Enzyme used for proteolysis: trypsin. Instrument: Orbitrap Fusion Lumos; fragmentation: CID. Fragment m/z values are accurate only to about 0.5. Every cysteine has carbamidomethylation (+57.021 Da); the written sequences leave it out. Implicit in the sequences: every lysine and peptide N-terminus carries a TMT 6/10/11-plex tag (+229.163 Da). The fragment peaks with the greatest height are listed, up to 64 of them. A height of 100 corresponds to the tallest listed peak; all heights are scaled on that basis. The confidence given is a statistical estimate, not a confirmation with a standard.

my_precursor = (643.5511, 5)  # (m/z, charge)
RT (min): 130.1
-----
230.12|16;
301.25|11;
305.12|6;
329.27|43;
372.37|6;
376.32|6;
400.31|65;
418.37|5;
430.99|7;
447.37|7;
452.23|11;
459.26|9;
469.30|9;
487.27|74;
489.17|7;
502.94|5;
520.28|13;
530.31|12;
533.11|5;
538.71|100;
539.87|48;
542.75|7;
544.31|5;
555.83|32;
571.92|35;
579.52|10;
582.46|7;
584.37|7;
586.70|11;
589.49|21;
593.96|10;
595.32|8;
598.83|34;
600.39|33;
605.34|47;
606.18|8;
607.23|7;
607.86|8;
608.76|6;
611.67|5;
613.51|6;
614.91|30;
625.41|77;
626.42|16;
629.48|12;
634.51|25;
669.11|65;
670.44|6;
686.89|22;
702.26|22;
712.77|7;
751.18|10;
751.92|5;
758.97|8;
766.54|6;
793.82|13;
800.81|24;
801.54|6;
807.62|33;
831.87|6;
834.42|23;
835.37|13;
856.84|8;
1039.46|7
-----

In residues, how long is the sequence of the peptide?
Number of residues: 25.

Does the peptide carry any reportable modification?
Affirmative: oxidation on M2.

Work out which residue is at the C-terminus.
Lysine, written K.

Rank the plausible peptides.
  DM(ox)ETIGFAVYEVPPELVGQPAVHLK [99%]

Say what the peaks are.
- y_1, 376.32
- y_2, 489.17
- y_9 2+, 589.49
- y_12 2+, 758.97
- y_13 2+, 807.62
- y_13 3+, 538.71
- y_14 3+, 571.92
- y_15 3+, 614.91
- y_16 3+, 669.11
- y_17 3+, 702.26
- y_20 3+, 793.82
- b_7, 1039.46
- b_7 2+, 520.28
- b_10 2+, 686.89
- b_12 2+, 800.81

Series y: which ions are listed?
y1, y2, y9, y12, y13, y14, y15, y16, y17 and y20.

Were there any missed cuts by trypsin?
Zero.